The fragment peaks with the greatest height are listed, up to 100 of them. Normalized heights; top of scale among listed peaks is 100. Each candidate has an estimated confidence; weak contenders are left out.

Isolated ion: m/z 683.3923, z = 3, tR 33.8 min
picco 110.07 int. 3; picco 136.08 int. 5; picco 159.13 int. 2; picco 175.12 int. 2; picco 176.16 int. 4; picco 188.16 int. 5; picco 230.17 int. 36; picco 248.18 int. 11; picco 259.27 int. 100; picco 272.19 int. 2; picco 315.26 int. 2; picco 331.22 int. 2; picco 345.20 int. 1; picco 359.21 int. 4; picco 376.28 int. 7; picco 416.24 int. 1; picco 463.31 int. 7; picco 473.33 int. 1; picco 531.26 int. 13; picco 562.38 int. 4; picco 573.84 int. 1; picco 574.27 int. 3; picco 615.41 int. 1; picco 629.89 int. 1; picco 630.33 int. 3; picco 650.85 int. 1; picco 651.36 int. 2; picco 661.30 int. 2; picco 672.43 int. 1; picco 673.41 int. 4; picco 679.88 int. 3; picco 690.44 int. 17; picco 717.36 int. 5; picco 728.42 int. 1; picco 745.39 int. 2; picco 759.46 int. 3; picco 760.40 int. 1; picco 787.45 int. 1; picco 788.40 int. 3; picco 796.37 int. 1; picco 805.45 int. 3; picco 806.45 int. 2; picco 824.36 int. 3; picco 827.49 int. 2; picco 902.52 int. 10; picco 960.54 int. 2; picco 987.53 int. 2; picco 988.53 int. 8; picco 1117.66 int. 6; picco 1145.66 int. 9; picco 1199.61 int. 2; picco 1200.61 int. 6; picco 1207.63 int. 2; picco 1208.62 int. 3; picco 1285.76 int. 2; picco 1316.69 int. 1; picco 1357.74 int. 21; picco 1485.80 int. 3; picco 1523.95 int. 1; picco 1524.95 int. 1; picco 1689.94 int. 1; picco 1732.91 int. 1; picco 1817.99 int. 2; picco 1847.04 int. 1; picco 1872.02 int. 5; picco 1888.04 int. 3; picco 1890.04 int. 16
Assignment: [+229.1629]-EGDVSAK[+229.1629]PN[+0.9840]QVSK[+229.1629] isolated at M+1
Probability correct: 0.90
Modifications: a TMT 6/10/11-plex tag on the N-terminus, a TMT 6/10/11-plex tag on K7, deamidation on N9 and a TMT 6/10/11-plex tag on K13
Explained intensity: 41%
From protein: Probable cytosol aminopeptidase (pepA, O32106)
Protein positions: 45-57
Peak identities:
whole tag 230.17
b9 1357.74
y4 690.44
b3 531.26
y6 902.52
b7 1145.66
y1 376.28
y2 463.31
a7 1117.66
b5 717.36
b1 359.21
y3 562.38
y4-NH3 673.41
b6 788.40
b10 1485.80
b4 630.33
a1 331.22
a6 760.40
VSAK[+229.1629] internal 615.41
b2 416.24
y4-H2O 672.43
y5-H2O 787.45

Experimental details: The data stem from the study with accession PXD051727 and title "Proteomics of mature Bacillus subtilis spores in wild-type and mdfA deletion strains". Organism(s): Bacillus subtilis PY79. Recorded for this sample: strain: PY79; material: mature spores; extract: high pH reversed-phase peptide fraction; fraction: 3. Digestion: trypsin. Instrument for these spectra: Orbitrap Fusion.